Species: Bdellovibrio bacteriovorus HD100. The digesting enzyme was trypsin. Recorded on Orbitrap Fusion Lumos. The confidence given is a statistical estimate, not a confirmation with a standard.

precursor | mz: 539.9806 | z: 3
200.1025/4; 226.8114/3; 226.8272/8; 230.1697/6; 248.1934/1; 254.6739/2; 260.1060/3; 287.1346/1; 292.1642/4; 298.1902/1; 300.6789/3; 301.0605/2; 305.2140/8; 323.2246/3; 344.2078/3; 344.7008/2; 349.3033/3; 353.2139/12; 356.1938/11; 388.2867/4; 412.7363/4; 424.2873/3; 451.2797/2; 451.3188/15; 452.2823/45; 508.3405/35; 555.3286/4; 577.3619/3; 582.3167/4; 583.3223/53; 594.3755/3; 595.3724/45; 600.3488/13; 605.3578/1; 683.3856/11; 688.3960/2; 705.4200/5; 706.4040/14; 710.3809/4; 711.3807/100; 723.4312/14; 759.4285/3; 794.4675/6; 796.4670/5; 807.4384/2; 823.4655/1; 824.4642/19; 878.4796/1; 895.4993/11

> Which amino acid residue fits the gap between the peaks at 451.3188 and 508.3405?
The difference is 57.0217, which corresponds to glycine (G), residue mass 57.0215.

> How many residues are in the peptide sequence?
Number of residues: 9.

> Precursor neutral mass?
Subtract 1.00728 from the m/z and multiply the result by 3: 1616.920 Da.

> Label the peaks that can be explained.
451.3188 is y1 | 508.3405 is y2 | 254.6739 is y2^2+ | 595.3724 is y3 | 298.1902 is y3^2+ | 723.4312 is y4 | 794.4675 is y5 | 452.2823 is b1 | 583.3223 is b2 | 711.3807 is b3 | 824.4642 is b4 | 895.4993 is b5 | 577.3619 is y3-18 | 705.4200 is y4-18 | 706.4040 is y4-17 | 353.2139 is y4-18^2+ | 807.4384 is b4-17 | 878.4796 is b5-17 | 424.2873 is a1 | 555.3286 is a2 | 683.3856 is a3 | 796.4670 is a4 | 200.1025 is int AQ | 260.1060 is int MQ | 287.1346 is int AQS | 305.2140 is tag ion

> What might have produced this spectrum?
[+304.2071]-FMQLAQSGK[+304.2071] - firm

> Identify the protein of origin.
Uncharacterized protein (Bd0401, Q6MQQ9), residues 291 to 299.

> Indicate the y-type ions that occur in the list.
y1, y2, y3, y4 and y5.